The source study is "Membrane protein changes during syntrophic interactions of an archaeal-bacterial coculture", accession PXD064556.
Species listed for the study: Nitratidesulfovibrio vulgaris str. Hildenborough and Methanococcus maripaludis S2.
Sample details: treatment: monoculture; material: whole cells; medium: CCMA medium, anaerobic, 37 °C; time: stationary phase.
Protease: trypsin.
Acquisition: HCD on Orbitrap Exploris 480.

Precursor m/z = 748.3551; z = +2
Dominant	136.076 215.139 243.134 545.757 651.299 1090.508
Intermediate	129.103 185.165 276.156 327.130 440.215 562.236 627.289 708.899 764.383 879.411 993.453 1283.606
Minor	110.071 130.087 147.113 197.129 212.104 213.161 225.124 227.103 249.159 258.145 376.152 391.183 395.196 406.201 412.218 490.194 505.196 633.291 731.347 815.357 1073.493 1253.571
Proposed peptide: ELYPNDIPYDEK (confident)
Mods: none
Monoisotopic mass: 1494.6878 Da
Precursor error: +5.2 ppm
Share of listed intensity explained: 83%
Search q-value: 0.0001
Protein: 3,4-dihydroxy-2-butanone 4-phosphate synthase (ribB, Q6M0T5)
Neutral mass: 1494.696 Da
Order not shown by the fragments: E1-L2, P8-Y9
Peak identities: 129.103: y1-18, 130.087: y1-17, 136.076: Imm-Y, 147.113: y1, 212.104: PN internal, 215.139: a2, 225.124: b2-18, 243.134: b2, 258.145: y2-18, 276.156: y2, 327.130: PND internal, 376.152: PYD internal, 391.183: y3, 406.201: b3, 440.215: PNDI internal, 490.194: YPND internal, 505.196: PYDE internal, 545.757: y9^2+, 627.289: y10^2+, 633.291: y5-18, 651.299: y5, 764.383: y6, 879.411: y7, 993.453: y8, 1090.508: y9, 1253.571: y10